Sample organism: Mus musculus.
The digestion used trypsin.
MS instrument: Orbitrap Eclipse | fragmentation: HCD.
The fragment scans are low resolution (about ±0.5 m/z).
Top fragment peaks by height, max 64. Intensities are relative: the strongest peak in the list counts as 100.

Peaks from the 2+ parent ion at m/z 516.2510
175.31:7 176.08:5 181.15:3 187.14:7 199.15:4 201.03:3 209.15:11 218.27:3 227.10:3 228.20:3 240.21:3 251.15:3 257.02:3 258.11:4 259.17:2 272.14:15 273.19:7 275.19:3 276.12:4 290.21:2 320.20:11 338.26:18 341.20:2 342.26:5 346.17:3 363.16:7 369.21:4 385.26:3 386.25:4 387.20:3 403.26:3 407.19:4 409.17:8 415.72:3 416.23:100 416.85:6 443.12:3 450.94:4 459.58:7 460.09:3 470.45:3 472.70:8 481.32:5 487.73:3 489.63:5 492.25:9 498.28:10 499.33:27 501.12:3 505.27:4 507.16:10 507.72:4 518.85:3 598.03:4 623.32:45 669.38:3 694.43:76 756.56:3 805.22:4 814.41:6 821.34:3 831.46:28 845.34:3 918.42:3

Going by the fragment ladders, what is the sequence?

The neutral mass calculated from the precursor m/z 516.2510 and charge 2+ is 1030.487 Da.

The y ions, taken from the C-terminus, build up from water plus a proton (19.018):
y1 175.31: +156.29 = R
y2 276.12: +100.81 = T
y3 363.16: +87.04 = S
y4 492.25: +129.09 = E
y5 623.32: +131.07 = M
y6 694.43: +71.11 = A
y7 831.46: +137.03 = H
Going from the last y ion to the whole peptide (MH+): 200.03 = a gap (could be A + E, or L/I + S, or T + V, in either order)

We read the b series from the N-terminus, starting from a proton (1.007):
b? 338.26: +337.25 = an open gap
b? 409.17: +70.91 = A
b? 669.38: +260.21 = a gap (could be E + M, or F + L/I, or L/I + M(+15.99), or P + Y, in either order)
Delta mass, final b ion to full peptide (MH+ minus water): 344.10 = an open gap

So far the sequence reads <gap 200.03>HAMESTR, with masses in place of the unread parts.

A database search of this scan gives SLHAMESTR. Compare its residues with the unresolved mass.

200.03: SL, 200.116 by calculation
Whole peptide: calculated 1030.487 Da, measured 1030.487.

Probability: 0.99
Annotated peaks: 175.31: y1; 276.12: y2; 363.16: y3; 492.25: y4; 623.32: y5; 694.43: y6; 831.46: y7; 416.23: y7++; 338.26: b3; 409.17: b4; 669.38: b6; 814.41: y7-NH3; 320.20: b3-H2O; 507.16: prec-H2O++